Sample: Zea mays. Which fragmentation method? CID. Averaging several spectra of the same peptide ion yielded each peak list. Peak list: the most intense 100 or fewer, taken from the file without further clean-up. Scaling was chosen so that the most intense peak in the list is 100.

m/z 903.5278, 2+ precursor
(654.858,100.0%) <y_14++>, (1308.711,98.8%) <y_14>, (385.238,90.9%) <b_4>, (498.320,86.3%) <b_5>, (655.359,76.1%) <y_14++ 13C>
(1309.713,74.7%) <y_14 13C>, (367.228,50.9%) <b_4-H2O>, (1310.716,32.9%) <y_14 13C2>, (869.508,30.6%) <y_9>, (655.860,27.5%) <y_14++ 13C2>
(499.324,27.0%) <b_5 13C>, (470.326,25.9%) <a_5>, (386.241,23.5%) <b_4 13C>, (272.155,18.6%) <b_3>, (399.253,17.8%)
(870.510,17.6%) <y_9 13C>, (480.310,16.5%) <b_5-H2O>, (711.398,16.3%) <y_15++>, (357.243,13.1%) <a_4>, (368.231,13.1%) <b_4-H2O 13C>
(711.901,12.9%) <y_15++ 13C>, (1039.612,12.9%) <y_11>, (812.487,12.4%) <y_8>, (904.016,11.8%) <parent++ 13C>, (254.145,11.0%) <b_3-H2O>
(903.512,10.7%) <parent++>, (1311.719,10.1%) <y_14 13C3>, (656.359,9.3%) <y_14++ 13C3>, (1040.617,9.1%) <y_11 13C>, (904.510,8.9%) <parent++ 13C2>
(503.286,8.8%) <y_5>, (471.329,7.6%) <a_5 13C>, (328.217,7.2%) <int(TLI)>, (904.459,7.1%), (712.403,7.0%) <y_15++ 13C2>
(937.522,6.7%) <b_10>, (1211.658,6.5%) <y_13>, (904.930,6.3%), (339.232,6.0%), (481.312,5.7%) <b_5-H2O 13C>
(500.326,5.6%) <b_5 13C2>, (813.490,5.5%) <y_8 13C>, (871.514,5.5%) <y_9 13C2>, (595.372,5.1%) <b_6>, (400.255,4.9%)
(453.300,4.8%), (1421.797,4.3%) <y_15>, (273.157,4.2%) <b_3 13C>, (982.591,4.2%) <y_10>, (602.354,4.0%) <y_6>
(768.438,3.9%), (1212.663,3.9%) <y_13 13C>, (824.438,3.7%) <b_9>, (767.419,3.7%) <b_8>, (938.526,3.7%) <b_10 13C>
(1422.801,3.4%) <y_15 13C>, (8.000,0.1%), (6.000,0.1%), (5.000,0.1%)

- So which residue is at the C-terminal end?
  Arginine (R).

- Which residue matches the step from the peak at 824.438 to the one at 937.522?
  Gap of 113.084 observed, consistent with residue mass 113.084 for leucine or isoleucine (L/I).

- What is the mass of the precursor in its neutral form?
  With 1.00728 as the proton mass, (m/z − 1.00728) × 2 = 1805.041 Da.

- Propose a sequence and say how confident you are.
  AVTLIPGDGIGPLVTGAVR - 0.99